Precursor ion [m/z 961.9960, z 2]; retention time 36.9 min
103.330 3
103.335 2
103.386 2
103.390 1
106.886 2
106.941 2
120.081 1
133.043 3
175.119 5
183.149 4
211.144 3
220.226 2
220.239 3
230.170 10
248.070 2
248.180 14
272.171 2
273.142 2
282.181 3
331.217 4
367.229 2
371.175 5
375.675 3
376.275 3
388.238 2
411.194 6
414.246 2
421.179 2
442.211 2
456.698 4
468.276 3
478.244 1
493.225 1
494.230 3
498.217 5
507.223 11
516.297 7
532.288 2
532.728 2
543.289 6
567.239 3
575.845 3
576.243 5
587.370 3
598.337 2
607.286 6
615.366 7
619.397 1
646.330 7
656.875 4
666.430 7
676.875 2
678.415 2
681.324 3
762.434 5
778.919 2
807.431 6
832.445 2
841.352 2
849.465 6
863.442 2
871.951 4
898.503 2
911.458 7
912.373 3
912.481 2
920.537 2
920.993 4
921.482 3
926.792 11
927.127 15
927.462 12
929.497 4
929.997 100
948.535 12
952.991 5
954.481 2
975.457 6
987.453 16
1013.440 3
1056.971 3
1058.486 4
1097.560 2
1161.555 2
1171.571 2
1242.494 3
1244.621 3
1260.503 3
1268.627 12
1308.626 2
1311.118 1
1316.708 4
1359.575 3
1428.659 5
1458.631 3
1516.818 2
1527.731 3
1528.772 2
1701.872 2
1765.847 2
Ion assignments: y1+ +R (175.119), y4+ +VM[Oxidation]G (478.244), y5+ +E (607.286), y9+ (975.457), y11+ +SV (1161.555), y12+ +F (1308.626), b1+ +[TMT6plex]-T (331.217), b2+ +G (388.238), b3+ +Q (516.297), b4+ +V (615.366), b5+ +F (762.434), b6+ +S (849.465), b7+ +V (948.535), b11+ (1316.708), y4-CH4SO+ (414.246), y5-CH4SO+ (543.289), y9-CH4SO+ (911.458), y11-CH4SO+ (1097.560), y12-CH4SO+ (1244.621), y15-CH4SO+ (1528.772), b4-NH3+ (598.337), b6-NH3+ (832.445), a4+ (587.370), a7+ (920.537), p-CH4SO++ (929.997), p-H2O++ (952.991), imm. F (120.081), tag ion (230.170)
Peptide matches:
- [TMT6plex]-TGQVFSVPVGDEVM[Oxidation]GR - 99%
PTMs: a TMT 6/10/11-plex tag on the N-terminus and oxidation on M14; Calculated monoisotopic mass: 1921.9771 Da; Precursor mass error: +0.2 ppm; Intensity explained: 43%; From protein: ATP synthase subunit alpha (atpA, A0A6P1ZNI9); Taxon: Oceanidesulfovibrio marinus
Apparently also in the isolation window: [TMT6plex]-C[Carbamidomethyl]YQC[Carbamidomethyl]ATC[Carbamidomethyl]SVVC[Carbamidomethyl]PLAPEDNPYPR, charge 3, m/z 962.77; its peaks: y2+ (272.171), y4+ (532.288), y5+ (646.330), b3+ (681.324), b4+ (841.352), y8+ (987.453), b6+ (1013.440), y9+ (1058.486), y10+ (1171.571), b8+ (1260.503), y11+ (1268.627), b9+ (1359.575), y12+ (1428.659), b10+ (1458.631), y13+ (1527.731)

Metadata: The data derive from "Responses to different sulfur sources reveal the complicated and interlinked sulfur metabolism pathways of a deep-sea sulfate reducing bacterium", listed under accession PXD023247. Source organism: Oceanidesulfovibrio marinus. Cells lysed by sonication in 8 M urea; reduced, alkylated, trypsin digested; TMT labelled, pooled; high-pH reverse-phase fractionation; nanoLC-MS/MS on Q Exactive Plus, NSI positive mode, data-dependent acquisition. Protease used: trypsin. Instrument used: Q Exactive Plus. Fragmentation used: HCD.